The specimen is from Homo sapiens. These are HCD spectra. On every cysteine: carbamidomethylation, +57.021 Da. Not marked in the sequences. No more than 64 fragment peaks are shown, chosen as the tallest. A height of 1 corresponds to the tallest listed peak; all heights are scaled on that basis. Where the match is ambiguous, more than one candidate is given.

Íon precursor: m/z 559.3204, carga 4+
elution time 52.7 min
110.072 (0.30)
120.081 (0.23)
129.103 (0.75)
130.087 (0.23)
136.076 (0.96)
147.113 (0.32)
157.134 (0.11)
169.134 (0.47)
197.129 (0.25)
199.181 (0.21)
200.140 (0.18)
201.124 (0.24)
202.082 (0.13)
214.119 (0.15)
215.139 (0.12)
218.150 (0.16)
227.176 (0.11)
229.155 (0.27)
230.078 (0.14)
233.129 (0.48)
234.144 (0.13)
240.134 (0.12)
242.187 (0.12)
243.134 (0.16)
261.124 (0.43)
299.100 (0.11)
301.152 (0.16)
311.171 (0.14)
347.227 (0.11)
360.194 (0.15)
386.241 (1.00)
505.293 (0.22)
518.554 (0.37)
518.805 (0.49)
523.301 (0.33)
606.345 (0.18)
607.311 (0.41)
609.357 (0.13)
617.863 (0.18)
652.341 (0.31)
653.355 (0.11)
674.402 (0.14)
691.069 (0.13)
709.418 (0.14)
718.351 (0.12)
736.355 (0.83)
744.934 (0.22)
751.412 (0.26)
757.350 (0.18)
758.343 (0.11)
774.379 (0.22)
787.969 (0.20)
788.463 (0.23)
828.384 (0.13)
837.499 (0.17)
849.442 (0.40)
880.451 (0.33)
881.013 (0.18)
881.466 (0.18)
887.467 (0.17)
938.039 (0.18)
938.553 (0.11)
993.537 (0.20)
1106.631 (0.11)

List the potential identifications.
TITNDGATILKLLEVEHPAAK [good]

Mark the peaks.
y1 147.113
y2 218.150
y4 386.241
y5 523.301
y6 652.341
y7 751.412
y8 880.451
y9 993.537
y10 1106.631
y11++ 617.863
y12++ 674.402
b2 215.139
y1-H2O 129.103
y1-NH3 130.087
y2-H2O 200.140
y2-NH3 201.124
b2-H2O 197.129
internal PAA 240.134
imm(H) 110.072